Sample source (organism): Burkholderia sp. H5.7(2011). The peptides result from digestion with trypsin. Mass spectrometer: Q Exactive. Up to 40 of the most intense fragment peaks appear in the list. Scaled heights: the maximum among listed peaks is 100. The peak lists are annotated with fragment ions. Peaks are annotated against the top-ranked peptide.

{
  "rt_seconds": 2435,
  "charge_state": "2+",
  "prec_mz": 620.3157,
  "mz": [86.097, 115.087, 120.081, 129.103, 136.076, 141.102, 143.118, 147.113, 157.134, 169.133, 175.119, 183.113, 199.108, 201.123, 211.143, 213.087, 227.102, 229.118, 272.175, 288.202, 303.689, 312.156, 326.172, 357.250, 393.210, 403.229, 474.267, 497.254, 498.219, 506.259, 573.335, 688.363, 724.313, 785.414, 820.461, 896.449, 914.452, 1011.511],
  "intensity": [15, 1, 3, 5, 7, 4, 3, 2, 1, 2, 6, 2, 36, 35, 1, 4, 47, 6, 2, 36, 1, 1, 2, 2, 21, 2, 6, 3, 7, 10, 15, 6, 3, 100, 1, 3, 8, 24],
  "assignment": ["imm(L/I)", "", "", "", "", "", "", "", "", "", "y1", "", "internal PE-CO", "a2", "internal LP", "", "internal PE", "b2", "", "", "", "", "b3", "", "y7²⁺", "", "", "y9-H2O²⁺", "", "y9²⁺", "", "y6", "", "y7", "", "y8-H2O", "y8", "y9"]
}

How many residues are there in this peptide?
The peptide is 11 residues long.

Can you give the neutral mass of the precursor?
Taking the proton mass 1.00728 off the m/z and then multiplying by 2 gives 1238.617 Da.

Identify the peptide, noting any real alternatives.
DLPEPEVADVR (99%)

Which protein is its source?
Proline--tRNA ligase (proS, A0AA88Z544, Burkholderia cepacia), residues 380 to 390.

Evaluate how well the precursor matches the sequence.
The m/z should be 620.3144 in theory, so the error is +2.1 ppm.